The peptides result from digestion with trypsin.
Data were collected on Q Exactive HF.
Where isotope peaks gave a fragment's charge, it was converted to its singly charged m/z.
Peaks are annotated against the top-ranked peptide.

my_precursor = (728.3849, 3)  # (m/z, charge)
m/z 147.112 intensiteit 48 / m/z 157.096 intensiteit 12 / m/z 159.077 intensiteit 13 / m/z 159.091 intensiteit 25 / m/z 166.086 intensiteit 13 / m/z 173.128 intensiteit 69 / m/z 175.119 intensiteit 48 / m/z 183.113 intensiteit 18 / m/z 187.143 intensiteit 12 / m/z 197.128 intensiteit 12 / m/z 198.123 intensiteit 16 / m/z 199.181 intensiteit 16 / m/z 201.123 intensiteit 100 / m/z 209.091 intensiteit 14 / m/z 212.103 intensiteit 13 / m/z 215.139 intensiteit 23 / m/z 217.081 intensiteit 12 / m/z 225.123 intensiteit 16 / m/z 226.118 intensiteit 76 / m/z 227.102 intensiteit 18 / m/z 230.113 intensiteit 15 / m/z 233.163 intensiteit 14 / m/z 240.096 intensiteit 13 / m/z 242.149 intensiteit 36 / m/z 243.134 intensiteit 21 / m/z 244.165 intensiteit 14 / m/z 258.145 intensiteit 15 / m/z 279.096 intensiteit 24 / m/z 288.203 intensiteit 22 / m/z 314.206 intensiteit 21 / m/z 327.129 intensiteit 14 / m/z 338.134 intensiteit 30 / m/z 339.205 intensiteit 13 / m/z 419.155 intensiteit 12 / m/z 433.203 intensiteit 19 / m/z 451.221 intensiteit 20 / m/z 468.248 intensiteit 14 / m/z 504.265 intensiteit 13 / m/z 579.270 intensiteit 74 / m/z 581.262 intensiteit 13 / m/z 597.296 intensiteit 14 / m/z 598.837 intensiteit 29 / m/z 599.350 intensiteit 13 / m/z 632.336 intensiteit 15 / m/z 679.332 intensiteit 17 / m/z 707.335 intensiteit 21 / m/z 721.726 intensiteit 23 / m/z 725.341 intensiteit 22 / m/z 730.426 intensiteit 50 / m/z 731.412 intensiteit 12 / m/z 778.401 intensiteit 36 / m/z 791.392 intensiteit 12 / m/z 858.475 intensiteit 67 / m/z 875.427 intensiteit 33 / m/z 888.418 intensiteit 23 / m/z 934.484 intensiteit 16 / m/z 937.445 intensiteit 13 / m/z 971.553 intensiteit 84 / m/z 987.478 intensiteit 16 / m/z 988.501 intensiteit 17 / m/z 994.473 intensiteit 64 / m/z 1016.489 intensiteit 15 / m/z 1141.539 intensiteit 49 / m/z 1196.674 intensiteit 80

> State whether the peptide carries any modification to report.
No, none to report.

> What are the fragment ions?
- 175.119: y1+
- 209.091: b2-H2O+
- 227.102: b2+
- 288.203: y2+
- 338.134: b3-H2O+
- 339.205: internal PQL
- 451.221: b4-H2O+
- 468.248: internal PELQ
- 579.270: b5-H2O+
- 597.296: b5+
- 598.837: y10++
- 599.350: y5-NH3+
- 707.335: b6-H2O+
- 725.341: b6+
- 730.426: y6+
- 858.475: y7+
- 888.418: b7+
- 971.553: y8+
- 987.478: b8+
- 1196.674: y10+

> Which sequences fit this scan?
- EPELQQYVPQLQNNTILR	0.99

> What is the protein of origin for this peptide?
Eukaryotic translation initiation factor 3 subunit A (EIF3A, Q14152), residues 421 to 438.

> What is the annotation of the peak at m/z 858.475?
Assignment for m/z 858.475: y7+, i.e. the last 7 residues (QNNTILR), charge 1+.

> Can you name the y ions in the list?
y1, y2, y6, y7, y8 and y10.